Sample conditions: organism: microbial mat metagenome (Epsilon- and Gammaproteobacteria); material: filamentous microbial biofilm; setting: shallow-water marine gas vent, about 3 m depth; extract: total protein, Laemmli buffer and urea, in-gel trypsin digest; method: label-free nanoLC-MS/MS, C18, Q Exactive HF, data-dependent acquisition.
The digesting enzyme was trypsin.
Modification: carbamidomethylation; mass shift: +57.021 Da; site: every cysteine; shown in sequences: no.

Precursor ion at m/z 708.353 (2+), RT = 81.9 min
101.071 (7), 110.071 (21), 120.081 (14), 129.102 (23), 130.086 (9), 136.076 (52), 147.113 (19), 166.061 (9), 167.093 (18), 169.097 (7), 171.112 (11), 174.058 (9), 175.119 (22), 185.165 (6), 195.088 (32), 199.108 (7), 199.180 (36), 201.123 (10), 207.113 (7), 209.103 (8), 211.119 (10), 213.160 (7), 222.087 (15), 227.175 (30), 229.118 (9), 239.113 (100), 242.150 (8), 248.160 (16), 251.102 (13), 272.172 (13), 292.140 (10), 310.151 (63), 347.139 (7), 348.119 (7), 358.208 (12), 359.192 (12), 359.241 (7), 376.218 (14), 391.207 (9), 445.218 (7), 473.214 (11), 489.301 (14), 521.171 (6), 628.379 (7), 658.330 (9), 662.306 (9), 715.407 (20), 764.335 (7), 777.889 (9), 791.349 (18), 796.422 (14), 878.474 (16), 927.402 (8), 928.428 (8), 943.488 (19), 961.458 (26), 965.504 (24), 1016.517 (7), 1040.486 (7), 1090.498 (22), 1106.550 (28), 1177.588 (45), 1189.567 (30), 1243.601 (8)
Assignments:
mz,ion
147.11,y1
248.16,y2
376.22,y3
489.30,y4
796.42,y7
943.49,y8
1106.55,y9
1177.59,y10
239.11,b2
310.15,b3
473.21,b4
764.34,b7
927.40,b8
1040.49,b9
129.10,y1-H2O
130.09,y1-NH3
358.21,y3-H2O
359.19,y3-NH3
292.14,b3-H2O
211.12,a2
445.22,a4
209.10,int. HA
242.15,int. LQ
101.07,Imm-Q
110.07,Imm-H
120.08,Imm-F
136.08,Imm-Y
Proposed peptides:
1. THAYFSGYLQTK: 99%
Mods: none; Chemical formula: C66H94N16O19; Monoisotopic mass: 1414.6881 Da; Bond coverage: 9 of 11; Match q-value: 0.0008; Precursor neutral mass: 1414.691 Da; Order taken from the database: T1-H2, S6-G7